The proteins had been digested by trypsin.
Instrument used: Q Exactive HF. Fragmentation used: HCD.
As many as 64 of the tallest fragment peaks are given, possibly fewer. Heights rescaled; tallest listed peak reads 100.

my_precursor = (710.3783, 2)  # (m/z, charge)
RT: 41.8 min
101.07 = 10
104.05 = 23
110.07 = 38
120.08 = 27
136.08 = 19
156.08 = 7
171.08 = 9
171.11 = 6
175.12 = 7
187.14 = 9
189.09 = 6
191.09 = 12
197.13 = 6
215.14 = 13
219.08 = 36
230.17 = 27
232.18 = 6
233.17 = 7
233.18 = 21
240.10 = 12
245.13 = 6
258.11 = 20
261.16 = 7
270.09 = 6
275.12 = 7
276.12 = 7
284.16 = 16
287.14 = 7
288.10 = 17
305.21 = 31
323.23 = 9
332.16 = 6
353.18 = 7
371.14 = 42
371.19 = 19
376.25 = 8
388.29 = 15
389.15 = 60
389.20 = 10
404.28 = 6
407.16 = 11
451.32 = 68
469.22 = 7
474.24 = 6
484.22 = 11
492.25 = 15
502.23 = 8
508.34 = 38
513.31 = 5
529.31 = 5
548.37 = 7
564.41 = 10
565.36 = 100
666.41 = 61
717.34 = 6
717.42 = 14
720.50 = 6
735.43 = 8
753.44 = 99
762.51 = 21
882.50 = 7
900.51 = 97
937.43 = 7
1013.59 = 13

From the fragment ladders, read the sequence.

Neutral precursor mass: 1418.742 Da, from m/z 710.3783 at charge 2+.

y series from the C-terminal end, starting value H2O + H+ (19.018):
y1 451.32: +432.30 = K(+304.21)
y2 508.34: +57.02 = G
y3 565.36: +57.02 = G
y4 666.41: +101.05 = T
y5 753.44: +87.03 = S
y6 900.51: +147.07 = F
y7 1013.59: +113.08 = L/I
From the end of the y ladder to the whole peptide (MH+): 406.16 = a gap that this step does not resolve

b series read N-terminus first; origin at a proton (1.007):
b2 219.08: +218.07 = a gap consistent with A + M(+15.99), or M + S
b4 407.16: +188.08 = a gap consistent with G + M, or S + T

Sequence with mass gaps: <gap 218.07><gap 188.08>LFSTGGK[TMTpro]. Read L as L or I.

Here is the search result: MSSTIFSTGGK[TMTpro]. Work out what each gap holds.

218.07 = MS (calculated 218.073)
188.08 = ST (calculated 188.080)
Calculated mass 1418.740 Da; observed 1418.742 Da.

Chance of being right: 99%
Ion assignments:
451.32,y1
508.34,y2
565.36,y3
666.41,y4
753.44,y5
900.51,y6
1013.59,y7
219.08,b2
407.16,b4
735.43,y5-18
882.50,y6-18
288.10,b3-18
389.15,b4-18
502.23,b5-18
191.09,a2
171.08,internal ST-18
187.14,internal TI-28
189.09,internal ST
197.13,internal TI-18
215.14,internal TI
233.17,internal IF-28
258.11,internal SST-18
261.16,internal IF
276.12,internal SST
389.20,internal SSTI
104.05,imm M
120.08,imm F
305.21,tag ion